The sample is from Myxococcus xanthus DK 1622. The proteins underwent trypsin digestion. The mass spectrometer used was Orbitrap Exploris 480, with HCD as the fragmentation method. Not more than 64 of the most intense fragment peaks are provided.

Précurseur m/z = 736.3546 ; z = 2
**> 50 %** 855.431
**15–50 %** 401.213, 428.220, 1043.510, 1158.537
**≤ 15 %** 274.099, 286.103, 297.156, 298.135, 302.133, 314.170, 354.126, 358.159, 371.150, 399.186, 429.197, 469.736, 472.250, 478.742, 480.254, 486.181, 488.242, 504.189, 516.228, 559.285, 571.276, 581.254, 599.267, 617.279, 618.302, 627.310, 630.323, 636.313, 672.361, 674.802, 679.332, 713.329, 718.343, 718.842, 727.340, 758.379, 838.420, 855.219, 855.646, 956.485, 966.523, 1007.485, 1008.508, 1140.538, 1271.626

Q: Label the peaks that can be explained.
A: 297.156 PQA internal | 314.170 b3 | 358.159 ELD internal | 401.213 y3 | 428.220 y8^2 | 429.197 b4 | 469.736 y9-H2O^2 | 472.250 y4 | 478.742 y9^2 | 516.228 b5 | 559.285 y5 | 599.267 b6-H2O | 617.279 b6 | 627.310 y12-H2O^2 | 630.323 y6 | 636.313 y12^2 | 727.340 precursor-H2O^2 | 758.379 y7 | 838.420 y8-NH3 | 855.431 y8 | 956.485 y9 | 1043.510 y10 | 1140.538 y11-H2O | 1158.537 y11 | 1271.626 y12

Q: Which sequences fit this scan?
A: AELDSTPQASAPER
Confidence in the match: 0.99

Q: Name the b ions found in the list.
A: b3, b4, b5 and b6.

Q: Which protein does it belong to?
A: histidine kinase (MXAN_7206, Q1CWA4), residues 1143 to 1156.

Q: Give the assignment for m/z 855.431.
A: At m/z 855.431: y8, corresponding to the last 8 residues (PQASAPER), charge 1+.

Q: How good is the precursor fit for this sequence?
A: Theoretical m/z 736.3548; mass error -0.3 ppm.